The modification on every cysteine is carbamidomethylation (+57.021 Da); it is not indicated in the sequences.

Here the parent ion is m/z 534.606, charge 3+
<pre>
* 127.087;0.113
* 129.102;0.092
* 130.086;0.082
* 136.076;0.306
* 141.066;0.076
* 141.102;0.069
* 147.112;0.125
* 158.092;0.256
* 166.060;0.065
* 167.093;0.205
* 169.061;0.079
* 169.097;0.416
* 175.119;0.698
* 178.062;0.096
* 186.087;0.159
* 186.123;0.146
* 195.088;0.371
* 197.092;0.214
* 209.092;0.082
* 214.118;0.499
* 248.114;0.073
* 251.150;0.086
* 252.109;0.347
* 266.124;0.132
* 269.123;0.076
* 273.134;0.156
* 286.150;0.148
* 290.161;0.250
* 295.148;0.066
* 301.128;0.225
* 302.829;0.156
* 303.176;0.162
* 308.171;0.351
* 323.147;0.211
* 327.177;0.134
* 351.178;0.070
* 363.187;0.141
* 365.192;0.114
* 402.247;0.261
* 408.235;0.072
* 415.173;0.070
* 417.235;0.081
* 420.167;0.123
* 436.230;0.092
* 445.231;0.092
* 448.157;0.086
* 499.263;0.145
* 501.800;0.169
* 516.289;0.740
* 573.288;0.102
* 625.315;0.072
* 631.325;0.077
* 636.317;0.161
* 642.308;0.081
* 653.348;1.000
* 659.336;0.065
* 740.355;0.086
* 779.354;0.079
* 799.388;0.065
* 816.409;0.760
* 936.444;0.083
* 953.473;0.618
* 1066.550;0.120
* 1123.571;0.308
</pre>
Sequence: VNAGHGLHYHNVQR
Estimated confidence: confident
Runners-up: none found
Backbone bonds with an ion: 11 of 13
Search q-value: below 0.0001
Protein's organism: Proteus mirabilis
Assignments:
136.076	immonium Y
158.092	y1-NH3
167.093	internal GH-CO
175.119	y1
186.087	internal NA
186.123	a2
195.088	internal GH
197.092	b2-NH3
214.118	b2
251.150	internal LH
252.109	internal HN
266.124	internal AGH
273.134	internal HY-CO
286.150	y2-NH3
301.128	internal HY
303.176	y2
308.171	internal HGL
323.147	internal AGHG
327.177	y5++
351.178	internal HNV
365.192	internal GHGL
402.247	y3
415.173	internal YHN
445.231	internal HGLH
499.263	y4-NH3
516.289	y4
631.325	b7-H2O
636.317	y5-NH3
653.348	y5
659.336	y11++
799.388	y6-NH3
816.409	y6
936.444	y7-NH3
953.473	y7
1066.550	y8
1123.571	y9

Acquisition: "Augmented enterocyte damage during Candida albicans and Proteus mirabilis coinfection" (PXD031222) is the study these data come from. Organisms in this study: Candida albicans and Proteus mirabilis HI4320. Recorded for this sample: strain: HI4320; medium: KBM cell culture medium; treatment: none (unconditioned medium); time: 5 h. Peptides were produced with trypsin as the protease. The measurements were made on Q Exactive HF.